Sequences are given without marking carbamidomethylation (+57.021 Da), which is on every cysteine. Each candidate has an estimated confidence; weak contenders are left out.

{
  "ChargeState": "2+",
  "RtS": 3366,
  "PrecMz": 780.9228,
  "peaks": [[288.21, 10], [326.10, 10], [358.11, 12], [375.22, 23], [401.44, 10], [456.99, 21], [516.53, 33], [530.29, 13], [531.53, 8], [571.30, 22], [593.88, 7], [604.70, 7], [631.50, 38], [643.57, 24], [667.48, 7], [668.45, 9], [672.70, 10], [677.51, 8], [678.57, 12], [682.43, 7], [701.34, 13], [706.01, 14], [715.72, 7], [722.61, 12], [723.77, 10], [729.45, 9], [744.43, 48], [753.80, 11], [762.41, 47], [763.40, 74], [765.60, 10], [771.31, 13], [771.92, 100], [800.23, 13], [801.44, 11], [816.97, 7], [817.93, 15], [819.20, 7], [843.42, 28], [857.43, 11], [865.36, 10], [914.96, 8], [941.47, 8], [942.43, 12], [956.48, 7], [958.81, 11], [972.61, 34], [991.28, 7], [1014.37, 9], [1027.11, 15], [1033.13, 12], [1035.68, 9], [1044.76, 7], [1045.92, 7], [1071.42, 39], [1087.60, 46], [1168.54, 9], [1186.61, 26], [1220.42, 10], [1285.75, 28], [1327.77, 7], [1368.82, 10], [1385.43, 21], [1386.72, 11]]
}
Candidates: {"QFVVDEVLDDLIR": "very high"}
Calculated mass: 1559.8195 Da
Error: +7.4 ppm
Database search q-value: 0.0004
Precursor neutral mass: 1559.831 Da
Assigned peaks: 771.92: p-H2O^2, 744.43: y(6), 1087.60: y(9), 631.50: y(5), 972.61: y(8), 516.53: y(4), 843.42: y(7), 1285.75: y(11), 1186.61: y(10), 643.57: y(11)^2, 375.22: b(3), 571.30: b(5)-H2O, 701.34: b(6)-NH3, 1386.72: b(12), 288.21: y(2), 1368.82: b(12)-H2O, 401.44: y(3), 593.88: y(10)^2

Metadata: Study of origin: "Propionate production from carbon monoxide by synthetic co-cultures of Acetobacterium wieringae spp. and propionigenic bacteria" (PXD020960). The study covers Acetobacterium wieringae and Anaerotignum neopropionicum DSM 3847. Sample conditions: strain: Acetobacterium wieringae strain JM + Anaerotignum neopropionicum DSM 3847; material: cell pellet; treatment: carbon monoxide with 20 mM acetate; medium: basal medium with 1 mM formate, 0.1 g/L yeast extract, 20 mM acetate, CO/N2/CO2 (50:30:20) headspace; time: day 4; extract: SDS lysate, in-gel trypsin digest; fraction: gel slice 2. Enzyme used for proteolysis: trypsin. The peptide ions were fragmented by CID; the mass spectrometer was LTQ Orbitrap. Fragment masses are of low resolution, good to about 0.5 m/z.